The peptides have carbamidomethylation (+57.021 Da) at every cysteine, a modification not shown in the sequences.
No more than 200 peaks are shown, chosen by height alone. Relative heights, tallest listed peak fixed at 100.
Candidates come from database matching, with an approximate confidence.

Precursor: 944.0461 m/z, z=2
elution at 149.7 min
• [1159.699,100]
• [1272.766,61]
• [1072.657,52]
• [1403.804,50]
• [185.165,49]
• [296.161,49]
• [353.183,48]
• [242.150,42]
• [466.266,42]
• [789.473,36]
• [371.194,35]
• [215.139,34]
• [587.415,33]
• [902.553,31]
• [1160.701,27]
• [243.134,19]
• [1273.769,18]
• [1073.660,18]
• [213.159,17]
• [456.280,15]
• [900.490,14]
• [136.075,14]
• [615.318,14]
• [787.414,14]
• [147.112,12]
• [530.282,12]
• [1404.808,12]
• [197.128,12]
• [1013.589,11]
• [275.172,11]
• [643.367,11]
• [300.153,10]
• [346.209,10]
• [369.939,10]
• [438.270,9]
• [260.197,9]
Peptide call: EIAGLMLSGLISDTLLLK
Posterior probability: 99%
PTMs: none
Elemental formula: C85H151N19O26S
Theoretical neutral mass: 1886.0798 Da
Precursor error: -1.2 ppm
Bonds covered: 11 of 17
Protein match: Inorganic pyrophosphatase (ppaC, A0A068AWD7)
Taxon: Streptococcus mutans
Observed mass: 1886.078 Da
Assignments: 147.11 y1, 215.14 a2, 242.15 internal-IAG, 243.13 b2, 260.20 y2, 296.16 b3-H2O, 353.18 b4-H2O, 371.19 b4, 466.27 b5-H2O, 587.42 y5, 615.32 b6, 789.47 y7, 902.55 y8, 1072.66 y10, 1073.66 y10 iso1, 1159.70 y11, 1160.70 y11 iso1, 1272.77 y12, 1273.77 y12 iso1, 1403.80 y13, 1404.81 y13 iso1

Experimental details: Sample organism: Streptococcus mutans serotype C. The sample: material: cytoplasmic membrane; medium: Terleckyj defined medium; genotype: srtA deletion. Proteins were cut into peptides with trypsin. Instrument | Q Exactive HF.